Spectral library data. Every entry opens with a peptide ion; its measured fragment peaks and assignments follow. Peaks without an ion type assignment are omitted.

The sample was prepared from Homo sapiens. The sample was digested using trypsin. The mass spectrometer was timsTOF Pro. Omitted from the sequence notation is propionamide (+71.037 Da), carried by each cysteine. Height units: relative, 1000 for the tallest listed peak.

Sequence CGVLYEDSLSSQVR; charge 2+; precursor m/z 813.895
[232.076, 130] (b2)
[303.148, 274] (a3)
[331.143, 1000] (b3)
[444.227, 203] (b4)
[489.280, 152] (y4)
[576.312, 433] (y5)
[579.296, 111] (a5)
[607.292, 206] (b5)
[689.393, 92] (y6)
[708.336, 51] (a6)
[736.329, 94] (b6)
[776.427, 330] (y7)
[851.362, 36] (b7)
[891.455, 455] (y8)
[1002.499, 97] (y9-H2O)
[1003.465, 35] (y9-NH3)
[1020.493, 650] (y9)
[1165.552, 47] (y10-H2O)
[1183.555, 814] (y10)
[1296.639, 387] (y11)
Posterior probability: 0.99

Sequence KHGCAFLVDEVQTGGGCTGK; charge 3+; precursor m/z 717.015
[305.180, 49] (y3)
[367.168, 33] (y8-H2O^2+)
[376.177, 38] (y8^2+)
[431.199, 156] (y9-H2O^2+)
[440.205, 97] (y9^2+)
[443.215, 41] (internal-VDEV)
[455.733, 33] (b8-NH3^2+)
[464.253, 55] (b8^2+)
[521.761, 235] (b9^2+)
[536.252, 119] (y5)
[568.267, 44] (b5)
[586.282, 612] (b10^2+)
[593.272, 200] (y6)
[635.821, 291] (b11^2+)
[650.292, 889] (y7)
[699.848, 168] (b12^2+)
[700.352, 198] (b12^2+ 13C)
[711.338, 67] (parent-NH3^3+)
[715.336, 210] (b6)
[741.362, 46] (b13-H2O^2+)
[750.371, 213] (b13^2+)
[751.338, 1000] (y8)
[770.374, 70] (b14-NH3^2+)
[828.414, 270] (b7)
[861.375, 52] (y9-H2O)
[862.374, 281] (y9-NH3)
[879.397, 569] (y9)
[927.486, 156] (b8)
[960.461, 51] (y10-H2O)
[978.473, 70] (y10)
[1042.513, 137] (b9)
[1090.483, 39] (y11-NH3)
[1171.553, 241] (b10)
[1222.529, 82] (y12)
[1270.627, 138] (b11)
Posterior probability: 0.99